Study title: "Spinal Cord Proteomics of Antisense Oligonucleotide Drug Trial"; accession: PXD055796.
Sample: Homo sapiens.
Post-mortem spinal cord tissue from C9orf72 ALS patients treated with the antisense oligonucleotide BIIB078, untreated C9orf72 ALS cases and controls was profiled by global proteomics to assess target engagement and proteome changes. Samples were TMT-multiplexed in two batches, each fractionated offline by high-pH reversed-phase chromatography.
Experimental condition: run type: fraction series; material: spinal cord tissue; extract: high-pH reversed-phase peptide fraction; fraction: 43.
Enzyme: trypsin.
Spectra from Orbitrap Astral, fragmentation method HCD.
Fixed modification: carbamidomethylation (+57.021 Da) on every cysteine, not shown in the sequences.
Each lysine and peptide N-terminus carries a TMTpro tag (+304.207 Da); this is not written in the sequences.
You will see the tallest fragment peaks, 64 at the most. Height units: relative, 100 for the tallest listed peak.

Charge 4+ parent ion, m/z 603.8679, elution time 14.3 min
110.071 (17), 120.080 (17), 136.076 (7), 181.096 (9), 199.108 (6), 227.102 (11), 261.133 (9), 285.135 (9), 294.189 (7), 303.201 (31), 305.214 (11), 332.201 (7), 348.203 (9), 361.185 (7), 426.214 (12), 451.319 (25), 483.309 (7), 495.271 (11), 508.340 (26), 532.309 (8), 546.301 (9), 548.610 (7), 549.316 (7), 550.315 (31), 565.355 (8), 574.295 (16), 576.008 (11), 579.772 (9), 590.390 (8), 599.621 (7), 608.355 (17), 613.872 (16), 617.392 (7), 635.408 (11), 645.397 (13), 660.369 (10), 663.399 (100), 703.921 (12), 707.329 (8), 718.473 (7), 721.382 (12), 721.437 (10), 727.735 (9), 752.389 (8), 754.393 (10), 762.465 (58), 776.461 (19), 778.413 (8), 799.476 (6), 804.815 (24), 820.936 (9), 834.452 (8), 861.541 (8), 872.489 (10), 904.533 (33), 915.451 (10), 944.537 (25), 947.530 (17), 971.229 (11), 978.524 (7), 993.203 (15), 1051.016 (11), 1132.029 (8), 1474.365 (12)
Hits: {"GTSIVVPEPLHFLLPGK": "99%"}
PTMs: only the fixed ones | Molecular formula: C102[13C]14H188N22[15N]4O28 | Theoretical neutral mass: 2411.4437 Da | Mass error: -0.5 ppm | Bonds covered: 8 of 16 | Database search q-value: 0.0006 | Taxon: Homo sapiens | Observed mass: 2411.442 Da
Fragment annotation: 663.399 (b4), 762.465 (b5), 904.533 (b14++), 303.201 (y3++), 550.315 (b3), 508.340 (y2), 451.319 (y1), 804.815 (prec+++), 776.461 (y11++), 110.071 (Imm-H), 608.355 (internal-PLHFL), 120.080 (Imm-F), 574.295 (internal-PEPLH), 305.214 (tag ion), 227.102 (internal-PE), 495.271 (internal-PLHF), 721.437 (internal-PLHFLL), 348.203 (internal-PLH), 285.135 (internal-HF), 861.541 (b6), 532.309 (b3-H2O), 718.473 (y4), 199.108 (internal-PE-CO)